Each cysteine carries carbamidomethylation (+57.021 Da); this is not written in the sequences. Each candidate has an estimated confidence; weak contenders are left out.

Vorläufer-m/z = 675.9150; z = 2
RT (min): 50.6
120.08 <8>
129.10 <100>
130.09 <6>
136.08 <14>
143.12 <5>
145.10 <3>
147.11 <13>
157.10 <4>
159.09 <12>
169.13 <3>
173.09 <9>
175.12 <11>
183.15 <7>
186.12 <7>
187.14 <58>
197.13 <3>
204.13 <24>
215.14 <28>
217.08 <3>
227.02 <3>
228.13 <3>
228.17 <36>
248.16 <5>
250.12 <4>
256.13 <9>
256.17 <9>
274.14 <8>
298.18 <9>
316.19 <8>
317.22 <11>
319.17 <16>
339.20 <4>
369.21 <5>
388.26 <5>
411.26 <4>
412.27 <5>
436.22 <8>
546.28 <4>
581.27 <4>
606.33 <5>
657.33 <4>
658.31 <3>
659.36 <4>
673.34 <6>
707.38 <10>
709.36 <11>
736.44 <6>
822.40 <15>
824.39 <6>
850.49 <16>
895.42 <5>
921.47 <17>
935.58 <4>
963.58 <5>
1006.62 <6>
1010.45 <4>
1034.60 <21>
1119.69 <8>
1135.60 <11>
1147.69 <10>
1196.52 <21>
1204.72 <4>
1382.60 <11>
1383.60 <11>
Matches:
1) (carb)-LVRPVQNLALGK	0.80
2) another sequence or form	0.20
Fragment matches:
147.11	y(1) +K
204.13	y(2) +G
317.22	y(3) +L
388.26	y(4) +A
157.10	b(1) +(carb)-L
256.17	b(2) +V
412.27	b(3) +R
736.44	b(6) +PVQ
850.49	b(7) +N
963.58	b(8) +L
1034.60	b(9) +A
1147.69	b(10) +L
1204.72	b(11) +G
130.09	y(1)-NH3
186.12	y(2)-H2O
129.10	a(1)
228.17	a(2)
1119.69	a(10)

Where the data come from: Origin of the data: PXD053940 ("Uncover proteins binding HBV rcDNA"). Sample source (organism): Homo sapiens. Recorded for this sample: strain: HepG2-NTCP-K7; material: cell extract; time: 5 min; extract: streptavidin bead pull-down, urea elution. The digestion used trypsin. How were the spectra acquired? On Orbitrap Exploris 480, using HCD.